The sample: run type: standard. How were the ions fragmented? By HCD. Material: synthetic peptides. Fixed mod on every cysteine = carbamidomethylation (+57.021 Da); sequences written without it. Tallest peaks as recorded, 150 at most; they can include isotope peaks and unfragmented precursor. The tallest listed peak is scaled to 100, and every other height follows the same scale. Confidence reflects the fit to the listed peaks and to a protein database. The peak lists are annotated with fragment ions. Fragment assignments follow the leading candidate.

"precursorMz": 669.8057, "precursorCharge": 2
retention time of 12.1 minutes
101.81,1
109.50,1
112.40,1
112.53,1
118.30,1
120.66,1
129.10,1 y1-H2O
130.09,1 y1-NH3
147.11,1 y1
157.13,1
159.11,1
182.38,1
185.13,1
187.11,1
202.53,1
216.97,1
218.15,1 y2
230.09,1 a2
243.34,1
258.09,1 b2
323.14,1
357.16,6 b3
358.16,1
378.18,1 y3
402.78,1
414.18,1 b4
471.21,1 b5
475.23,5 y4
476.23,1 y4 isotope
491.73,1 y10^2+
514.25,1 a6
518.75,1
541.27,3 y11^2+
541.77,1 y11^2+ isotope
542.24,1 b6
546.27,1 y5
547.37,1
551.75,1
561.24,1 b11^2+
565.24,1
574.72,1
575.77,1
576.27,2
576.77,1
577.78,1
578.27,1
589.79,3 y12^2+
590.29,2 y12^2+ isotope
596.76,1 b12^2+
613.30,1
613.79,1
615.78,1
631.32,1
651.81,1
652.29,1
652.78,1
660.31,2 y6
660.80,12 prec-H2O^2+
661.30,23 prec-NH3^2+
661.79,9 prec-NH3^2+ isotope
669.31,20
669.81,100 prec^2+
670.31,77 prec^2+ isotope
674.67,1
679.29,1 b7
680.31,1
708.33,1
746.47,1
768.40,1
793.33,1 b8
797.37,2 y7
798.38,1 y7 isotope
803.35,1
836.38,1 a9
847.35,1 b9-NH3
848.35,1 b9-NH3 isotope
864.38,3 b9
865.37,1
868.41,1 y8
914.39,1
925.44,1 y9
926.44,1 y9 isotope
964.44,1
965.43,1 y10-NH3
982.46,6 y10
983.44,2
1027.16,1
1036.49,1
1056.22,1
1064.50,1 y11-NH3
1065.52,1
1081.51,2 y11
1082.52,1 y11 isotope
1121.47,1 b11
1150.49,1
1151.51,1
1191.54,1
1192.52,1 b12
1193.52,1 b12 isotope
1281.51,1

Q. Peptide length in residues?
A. 13 residues.

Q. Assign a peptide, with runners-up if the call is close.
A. CPVGGAHNAPCAK
Certainty: firm

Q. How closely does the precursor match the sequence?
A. Calculated m/z 669.8057 implies an error of 0.0 ppm.